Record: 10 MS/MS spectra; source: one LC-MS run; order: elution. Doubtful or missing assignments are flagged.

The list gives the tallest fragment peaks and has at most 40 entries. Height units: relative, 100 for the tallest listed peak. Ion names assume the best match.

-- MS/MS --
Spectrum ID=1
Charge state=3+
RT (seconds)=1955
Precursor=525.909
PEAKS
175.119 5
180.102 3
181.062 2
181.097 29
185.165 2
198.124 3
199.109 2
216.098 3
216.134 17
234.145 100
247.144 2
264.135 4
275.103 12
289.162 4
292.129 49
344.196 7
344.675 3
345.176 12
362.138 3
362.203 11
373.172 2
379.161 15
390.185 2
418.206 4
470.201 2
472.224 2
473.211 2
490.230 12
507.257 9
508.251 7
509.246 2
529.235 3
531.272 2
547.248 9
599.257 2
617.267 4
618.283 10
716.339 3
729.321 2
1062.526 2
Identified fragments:
y1	175.119
y2	289.162
y3	418.206
y4	547.248
y5	618.283
b4	470.201
b5	617.267
b6	716.339
y4-H2O	529.235
y6-NH3	729.321
b5-H2O	599.257
Ranked matches: {"(cam)-SSHTFVNQAEENR": "25%", "SSH(cam)TFVNQAEENR": "15%"}
The fragments leave the site open.

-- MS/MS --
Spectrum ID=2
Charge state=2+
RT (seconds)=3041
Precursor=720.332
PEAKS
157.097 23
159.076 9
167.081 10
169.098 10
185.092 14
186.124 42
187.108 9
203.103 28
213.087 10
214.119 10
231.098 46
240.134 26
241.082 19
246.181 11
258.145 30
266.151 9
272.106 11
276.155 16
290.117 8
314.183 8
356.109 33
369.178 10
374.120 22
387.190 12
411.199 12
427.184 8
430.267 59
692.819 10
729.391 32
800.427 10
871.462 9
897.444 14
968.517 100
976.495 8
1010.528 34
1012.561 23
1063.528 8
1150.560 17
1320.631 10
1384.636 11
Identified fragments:
y2	276.155
y8	976.495
y9	1063.528
y10	1150.560
b2	159.076
b3	290.117
y2-H2O	258.145
y3-H2O	387.190
b3-H2O	272.106
Ranked matches: {"ASMSSSNKELEEK": "80%"}

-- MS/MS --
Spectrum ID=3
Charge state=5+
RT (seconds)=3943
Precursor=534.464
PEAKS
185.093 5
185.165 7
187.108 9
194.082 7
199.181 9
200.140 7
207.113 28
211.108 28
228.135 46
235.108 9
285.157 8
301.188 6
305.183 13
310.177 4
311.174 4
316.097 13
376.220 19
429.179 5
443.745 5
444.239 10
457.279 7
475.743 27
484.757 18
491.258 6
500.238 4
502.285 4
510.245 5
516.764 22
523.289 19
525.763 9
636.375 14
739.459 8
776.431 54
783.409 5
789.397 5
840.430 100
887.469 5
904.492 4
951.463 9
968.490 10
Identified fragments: no ion series assigned
Ranked matches: none found

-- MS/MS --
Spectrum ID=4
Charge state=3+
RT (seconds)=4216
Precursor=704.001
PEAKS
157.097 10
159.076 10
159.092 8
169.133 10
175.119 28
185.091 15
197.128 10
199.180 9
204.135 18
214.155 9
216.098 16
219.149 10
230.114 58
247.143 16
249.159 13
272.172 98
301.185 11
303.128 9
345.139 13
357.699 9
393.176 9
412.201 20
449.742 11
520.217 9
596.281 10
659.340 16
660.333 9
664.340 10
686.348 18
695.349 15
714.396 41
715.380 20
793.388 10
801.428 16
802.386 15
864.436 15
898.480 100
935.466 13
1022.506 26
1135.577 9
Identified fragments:
y2	204.135
y6	714.396
y6^2+	357.699
y7	801.428
y8	898.480
y8^2+	449.742
b3	303.128
int(TGG)	216.098
int(QTY)	393.176
int(PWQ)	412.201
int(PSPWQ)	596.281
int(PSPWQV)	695.349
imm W	159.092
Ranked matches: {"SSQSQSTGGQTYPSPWQVGK": "90%"}
Formula: C90H136N26O33
Calculated mass: 2108.9763 Da
Bond coverage: 5 of 19
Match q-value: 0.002
Order not fixed by the main ion series: S1-Q3, S4-Y12, P15-V18, G19-K20

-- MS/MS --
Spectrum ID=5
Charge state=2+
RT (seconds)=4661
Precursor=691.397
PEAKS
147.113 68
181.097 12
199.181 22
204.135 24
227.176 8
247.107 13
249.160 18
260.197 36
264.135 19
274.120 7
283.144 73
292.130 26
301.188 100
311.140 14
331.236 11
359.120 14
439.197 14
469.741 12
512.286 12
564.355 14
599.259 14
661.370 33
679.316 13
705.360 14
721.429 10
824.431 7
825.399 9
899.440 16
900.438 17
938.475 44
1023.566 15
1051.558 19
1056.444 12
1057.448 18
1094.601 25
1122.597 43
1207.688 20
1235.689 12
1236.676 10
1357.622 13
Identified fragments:
y1	147.113
y2	260.197
y3	331.236
y6	721.429
b2	227.176
b5	661.370
b6	824.431
b7	938.475
b7^2+	469.741
b8	1051.558
b9	1122.597
b10	1235.689
a2	199.181
a8	1023.566
a9	1094.601
a10	1207.688
Ranked matches: {"LIYRN(deam)YNLALK": "50%", "IIYRN(deam)YNLALK": "50%"}
The sequence fits with Ile and with Leu.

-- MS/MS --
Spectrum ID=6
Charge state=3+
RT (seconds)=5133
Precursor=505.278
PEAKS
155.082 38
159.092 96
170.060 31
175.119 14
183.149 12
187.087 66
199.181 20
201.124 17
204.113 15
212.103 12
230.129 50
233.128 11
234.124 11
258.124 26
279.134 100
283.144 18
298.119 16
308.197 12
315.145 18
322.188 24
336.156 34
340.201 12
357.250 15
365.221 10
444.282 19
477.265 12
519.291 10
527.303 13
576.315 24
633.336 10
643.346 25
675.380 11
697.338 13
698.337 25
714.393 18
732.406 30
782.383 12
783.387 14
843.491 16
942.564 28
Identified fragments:
y3	357.250
y4	444.282
y7	843.491
y8	942.564
b2	258.124
y9-NH3^2+	527.303
a2	230.129
imm W	159.092
Ranked matches: {"AWWQVDK(cam)VSPIK": "35%"}

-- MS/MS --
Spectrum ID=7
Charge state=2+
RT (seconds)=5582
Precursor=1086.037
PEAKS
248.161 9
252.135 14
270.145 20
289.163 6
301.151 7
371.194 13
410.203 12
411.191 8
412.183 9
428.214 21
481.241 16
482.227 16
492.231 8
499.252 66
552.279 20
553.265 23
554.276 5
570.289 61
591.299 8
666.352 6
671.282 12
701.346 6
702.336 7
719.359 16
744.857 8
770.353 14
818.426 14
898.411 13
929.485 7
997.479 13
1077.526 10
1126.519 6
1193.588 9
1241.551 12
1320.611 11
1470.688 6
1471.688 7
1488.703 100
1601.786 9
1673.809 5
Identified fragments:
y2	248.161
y4	492.231
y5	591.299
y6	719.359
y7	818.426
y9	1077.526
y12	1320.611
y14	1488.703
y14^2+	744.857
y15	1601.786
b2	270.145
b3	371.194
b4	428.214
b5	499.252
b6	570.289
y6-H2O	701.346
y6-NH3	702.336
y14-H2O	1470.688
y14-NH3	1471.688
b2-H2O	252.135
b4-H2O	410.203
b4-NH3	411.191
b5-H2O	481.241
b5-NH3	482.227
b6-H2O	552.279
b6-NH3	553.265
b7-NH3	666.352
int(TGAA)	301.151
int(PAGAD)	412.183
Ranked matches: {"(ac)-INTGAALPAGADC(cam)VVQVEDTK": "60%"}

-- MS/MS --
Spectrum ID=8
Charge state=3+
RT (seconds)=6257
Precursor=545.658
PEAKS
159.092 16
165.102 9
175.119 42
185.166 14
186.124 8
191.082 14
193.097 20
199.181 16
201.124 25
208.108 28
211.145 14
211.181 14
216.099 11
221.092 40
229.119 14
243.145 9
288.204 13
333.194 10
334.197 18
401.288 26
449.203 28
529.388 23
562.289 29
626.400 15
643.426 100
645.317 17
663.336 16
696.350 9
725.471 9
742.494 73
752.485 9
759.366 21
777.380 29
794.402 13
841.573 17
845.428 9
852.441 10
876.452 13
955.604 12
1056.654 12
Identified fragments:
y1	175.119
y2	288.204
y3	401.288
y4	529.388
y5	643.426
y6	742.494
y8	955.604
y9	1056.654
b7	794.402
y5-NH3	626.400
y6-NH3	725.471
b4-NH3	449.203
b5-NH3	562.289
b6-NH3	663.336
b7-NH3	777.380
b8-NH3	876.452
int(TN)	216.099
int(NK)	243.145
Ranked matches: {"KSEVITNVVNKLIR with a sodium ion in place of a proton (+21.982 Da); the site is not settled": "90%"}

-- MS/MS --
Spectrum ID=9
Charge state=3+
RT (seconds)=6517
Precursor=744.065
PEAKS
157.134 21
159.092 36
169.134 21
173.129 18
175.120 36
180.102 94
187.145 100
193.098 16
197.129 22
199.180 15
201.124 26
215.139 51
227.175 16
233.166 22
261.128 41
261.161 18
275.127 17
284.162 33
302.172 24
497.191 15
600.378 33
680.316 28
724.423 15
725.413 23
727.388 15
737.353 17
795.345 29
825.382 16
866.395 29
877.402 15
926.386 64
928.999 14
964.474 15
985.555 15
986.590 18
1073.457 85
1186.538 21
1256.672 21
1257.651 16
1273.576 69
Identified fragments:
y6	600.378
y11	1256.672
y17^2+	928.999
b2	261.128
b2-CH4SO	197.129
imm W	159.092
Ranked matches: {"IM(ox)ITATDVIHSW(diox)TIPSLGVK": "25%", "TISVSLPEWQYTPPRSRGR": "10%"}
More than one peptide fits the precursor and some of the fragments.

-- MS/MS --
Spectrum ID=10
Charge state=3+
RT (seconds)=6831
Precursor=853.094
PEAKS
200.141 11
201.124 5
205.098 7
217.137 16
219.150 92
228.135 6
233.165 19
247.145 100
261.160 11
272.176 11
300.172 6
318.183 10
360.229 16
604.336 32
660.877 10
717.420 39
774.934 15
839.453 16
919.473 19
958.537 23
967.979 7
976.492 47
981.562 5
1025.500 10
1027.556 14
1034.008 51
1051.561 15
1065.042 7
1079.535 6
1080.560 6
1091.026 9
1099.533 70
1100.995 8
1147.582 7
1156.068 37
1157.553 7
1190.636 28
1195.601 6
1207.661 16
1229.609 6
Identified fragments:
y8	981.562
y10	1207.661
y10^2+	604.336
y11^2+	660.877
y12^2+	717.420
y13^2+	774.934
y14^2+	839.453
y15^2+	919.473
y16^2+	976.492
y17^2+	1034.008
y18^2+	1099.533
y19^2+	1156.068
y20^2+	1229.609
b2	247.145
b3	360.229
y10-NH3	1190.636
y16-NH3^2+	967.979
y17-NH3^2+	1025.500
y18-NH3^2+	1091.026
a2	219.150
int(LN-CO)	200.141
int(LN)	228.135
Ranked matches: {"VFIMDNC(cam)EDLIPEYLNFIRGV": "90%"}
Formula: C116H177N27O34S2
Calculated mass: 2556.2393 Da
Bond coverage: 12 of 20
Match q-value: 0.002
Order not fixed by the main ion series: P12-E13, Y14-V21

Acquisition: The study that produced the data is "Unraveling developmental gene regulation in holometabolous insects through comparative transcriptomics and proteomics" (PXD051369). Source species: Bombyx mori. Recorded for this sample: material: whole animal; time: egg, freshly laid (white); stage: egg. Digestion protease: trypsin. These are HCD spectra acquired on Orbitrap Exploris 480.